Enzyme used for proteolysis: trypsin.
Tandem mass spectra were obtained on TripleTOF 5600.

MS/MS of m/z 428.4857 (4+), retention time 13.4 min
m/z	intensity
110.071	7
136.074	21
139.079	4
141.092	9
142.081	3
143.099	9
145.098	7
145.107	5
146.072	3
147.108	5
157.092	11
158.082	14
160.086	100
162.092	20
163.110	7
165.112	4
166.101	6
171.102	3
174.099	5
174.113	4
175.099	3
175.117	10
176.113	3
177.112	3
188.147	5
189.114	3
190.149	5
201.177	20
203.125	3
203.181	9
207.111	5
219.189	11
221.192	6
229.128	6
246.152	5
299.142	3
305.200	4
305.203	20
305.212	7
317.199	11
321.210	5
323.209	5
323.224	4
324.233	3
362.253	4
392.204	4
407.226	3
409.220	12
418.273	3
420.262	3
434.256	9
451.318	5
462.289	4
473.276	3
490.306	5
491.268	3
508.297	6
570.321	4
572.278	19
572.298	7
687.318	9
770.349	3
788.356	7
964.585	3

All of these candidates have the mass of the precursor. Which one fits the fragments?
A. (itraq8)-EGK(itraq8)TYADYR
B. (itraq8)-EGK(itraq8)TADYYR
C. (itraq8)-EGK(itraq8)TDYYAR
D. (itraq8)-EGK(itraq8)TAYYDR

C; (itraq8)-EGK(itraq8)TDYYAR.

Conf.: confident
Assigned peaks: y1 (175.117); y2 (246.152); y3 (409.220); y4 (572.278); y5 (687.318); y6 (788.356); b1 (434.256); b2 (491.268); b3^2+ (462.289); b5^2+ (570.321); y2-NH3 (229.128); y6-H2O (770.349); Imm-Y (136.074); intact tag (305.212)